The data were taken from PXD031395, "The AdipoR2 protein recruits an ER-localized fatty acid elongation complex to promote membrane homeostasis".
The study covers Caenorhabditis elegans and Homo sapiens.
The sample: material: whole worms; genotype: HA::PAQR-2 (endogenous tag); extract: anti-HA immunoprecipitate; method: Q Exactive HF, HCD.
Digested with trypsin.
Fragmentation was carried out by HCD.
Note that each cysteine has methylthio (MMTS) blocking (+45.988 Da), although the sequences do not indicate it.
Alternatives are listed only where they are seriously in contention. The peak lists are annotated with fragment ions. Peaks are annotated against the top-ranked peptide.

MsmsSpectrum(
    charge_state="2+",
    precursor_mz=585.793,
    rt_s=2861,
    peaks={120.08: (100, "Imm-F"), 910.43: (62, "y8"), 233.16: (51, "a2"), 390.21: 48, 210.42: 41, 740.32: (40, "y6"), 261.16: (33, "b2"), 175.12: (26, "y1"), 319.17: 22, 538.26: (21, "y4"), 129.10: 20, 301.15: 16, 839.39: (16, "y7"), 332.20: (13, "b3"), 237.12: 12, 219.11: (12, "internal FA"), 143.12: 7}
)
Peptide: LFAVSDEAYR
Confidence: 99%
Modifications: none | Calculated monoisotopic mass: 1169.5717 Da | Explained intensity: 69% | Cleavages seen: 5 of 9 | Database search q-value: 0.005 | Neutral mass: 1169.571 Da | Termini: one end was not made by the enzyme | Order taken from the database: L1-F2, S5-D6, E7-Y9